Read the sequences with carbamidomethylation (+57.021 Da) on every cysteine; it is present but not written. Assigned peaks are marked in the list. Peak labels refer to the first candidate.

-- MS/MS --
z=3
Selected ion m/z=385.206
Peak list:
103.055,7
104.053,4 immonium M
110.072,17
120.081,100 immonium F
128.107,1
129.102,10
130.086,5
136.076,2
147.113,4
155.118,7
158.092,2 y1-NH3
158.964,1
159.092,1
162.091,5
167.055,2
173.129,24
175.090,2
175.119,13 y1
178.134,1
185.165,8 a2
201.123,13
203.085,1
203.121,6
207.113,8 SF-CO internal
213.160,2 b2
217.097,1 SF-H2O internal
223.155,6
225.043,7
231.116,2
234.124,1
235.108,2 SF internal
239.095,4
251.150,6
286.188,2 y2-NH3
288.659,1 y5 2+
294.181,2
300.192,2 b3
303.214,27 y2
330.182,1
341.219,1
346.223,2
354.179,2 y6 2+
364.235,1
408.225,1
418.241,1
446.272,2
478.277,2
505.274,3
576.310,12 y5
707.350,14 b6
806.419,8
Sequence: LVSFMESGKR (99%)
PTMs: none; Chemical formula: C50H84N14O15S; Calculated mass: 1152.5961 Da; Intensity explained: 56%; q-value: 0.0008; Observed mass: 1152.596 Da; Residues the ladder does not order: L1-V2, S7-G8

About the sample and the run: Species: Rattus norvegicus. Experimental condition: method: nanoLC-MS/MS, data-dependent acquisition, label-free. Proteolytic enzyme: trypsin.